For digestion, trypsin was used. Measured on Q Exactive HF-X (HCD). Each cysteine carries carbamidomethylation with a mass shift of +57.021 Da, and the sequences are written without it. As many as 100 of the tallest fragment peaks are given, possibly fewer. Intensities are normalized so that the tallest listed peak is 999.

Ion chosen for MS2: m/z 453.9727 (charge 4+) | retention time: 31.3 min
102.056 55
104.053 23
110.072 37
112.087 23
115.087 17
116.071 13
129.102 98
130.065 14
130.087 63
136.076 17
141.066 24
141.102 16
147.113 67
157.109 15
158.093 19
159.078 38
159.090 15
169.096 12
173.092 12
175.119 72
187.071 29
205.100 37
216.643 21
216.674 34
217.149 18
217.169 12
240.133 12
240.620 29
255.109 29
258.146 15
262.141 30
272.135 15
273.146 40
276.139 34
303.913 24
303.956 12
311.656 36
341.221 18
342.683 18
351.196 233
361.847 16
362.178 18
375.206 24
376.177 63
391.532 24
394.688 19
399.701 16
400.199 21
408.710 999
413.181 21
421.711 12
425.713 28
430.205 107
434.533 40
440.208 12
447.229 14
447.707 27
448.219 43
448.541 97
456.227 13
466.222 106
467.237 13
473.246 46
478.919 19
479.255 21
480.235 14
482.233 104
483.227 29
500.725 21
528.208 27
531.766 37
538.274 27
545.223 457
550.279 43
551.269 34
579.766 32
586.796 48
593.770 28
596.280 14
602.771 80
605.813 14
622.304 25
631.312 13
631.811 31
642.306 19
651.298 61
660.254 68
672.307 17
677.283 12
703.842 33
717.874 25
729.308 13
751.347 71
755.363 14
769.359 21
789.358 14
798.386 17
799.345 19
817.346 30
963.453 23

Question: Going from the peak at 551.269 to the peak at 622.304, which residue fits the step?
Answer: The residue matching the gap of 71.035 is alanine (A), residue mass 71.037.

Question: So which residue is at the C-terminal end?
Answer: K (lysine).

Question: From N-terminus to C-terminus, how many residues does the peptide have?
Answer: Residues: 16.

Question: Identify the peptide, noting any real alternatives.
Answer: HRDAAAEVPSRDTMEK - 99%

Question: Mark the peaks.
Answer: {"482.233": "y8^2+", "129.102": "y1-H2O", "751.347": "b7", "147.113": "y1", "376.177": "b7^2+", "130.087": "y1-NH3", "102.056": "immonium E", "586.796": "b11-H2O^2+", "531.766": "y9^2+", "205.100": "b3^2+", "110.072": "immonium H", "311.656": "b6^2+", "276.139": "b5^2+", "551.269": "b5", "703.842": "b13^2+", "631.811": "y11^2+", "240.620": "b4^2+", "425.713": "b8^2+", "622.304": "b6", "112.087": "immonium R-NH3", "963.453": "y8", "104.053": "immonium M", "769.359": "b14^2+", "258.146": "y2-H2O", "480.235": "b4", "596.280": "y10^2+", "130.065": "y2-NH3^2+"}

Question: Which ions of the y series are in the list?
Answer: y1, y8, y9, y10 and y11.

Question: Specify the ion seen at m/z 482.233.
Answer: m/z 482.233: y8^2+, the last 8 residues (PSRDTMEK), charge 2+.

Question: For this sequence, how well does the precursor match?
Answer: The theoretical m/z is 453.9719, which gives an error of +1.8 ppm.

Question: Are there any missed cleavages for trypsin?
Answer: Missed cleavages: 2; C-terminal to R2 and R11.